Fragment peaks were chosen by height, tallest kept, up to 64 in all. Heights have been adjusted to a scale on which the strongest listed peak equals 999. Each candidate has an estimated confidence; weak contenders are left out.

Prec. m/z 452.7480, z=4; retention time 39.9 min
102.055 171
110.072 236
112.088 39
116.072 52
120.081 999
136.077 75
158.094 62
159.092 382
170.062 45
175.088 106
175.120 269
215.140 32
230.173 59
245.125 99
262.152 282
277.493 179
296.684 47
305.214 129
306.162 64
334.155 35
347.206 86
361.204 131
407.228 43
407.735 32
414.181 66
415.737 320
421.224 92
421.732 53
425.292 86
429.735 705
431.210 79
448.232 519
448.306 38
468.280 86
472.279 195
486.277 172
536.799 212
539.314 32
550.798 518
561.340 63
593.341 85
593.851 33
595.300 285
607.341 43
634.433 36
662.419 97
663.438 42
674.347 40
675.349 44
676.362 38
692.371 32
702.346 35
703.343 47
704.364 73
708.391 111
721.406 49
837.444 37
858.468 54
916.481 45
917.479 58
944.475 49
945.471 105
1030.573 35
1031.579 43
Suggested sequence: (tmtpro)-MREHLELFWSR
ID confidence: near certain
Alternative assignments: none close
Modified residues: a TMTpro tag on the N-terminus; Calculated mass: 1806.9524 Da; Matched intensity: 66%; Bonds covered: 9 of 10; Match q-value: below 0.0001; Residues the ladder does not order: M1-R2
Assigned peaks: imm E at 102.055, imm H at 110.072, imm R-NH3 at 112.088, imm F at 120.081, y1-NH3 at 158.094, imm W at 159.092, y1 at 175.120, y2-NH3 at 245.125, y2 at 262.152, b2++ at 296.684, intact tag at 305.214, FW-CO internal at 306.162, FW internal at 334.155, b3++ at 361.204, b4-NH3++ at 421.224, b4++ at 429.735, y3-NH3 at 431.210, y3 at 448.232, b5++ at 486.277, b6++ at 550.798, y4 at 595.300, b7++ at 607.341, y5 at 708.391, b3 at 721.406, b4 at 858.468

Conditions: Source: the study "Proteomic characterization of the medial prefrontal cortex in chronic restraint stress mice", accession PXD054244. The sample material stems from Mus musculus. Experimental condition: material: medial prefrontal cortex. The peptides result from digestion with trypsin. The mass spectrometer used for acquisition was Orbitrap Fusion Lumos.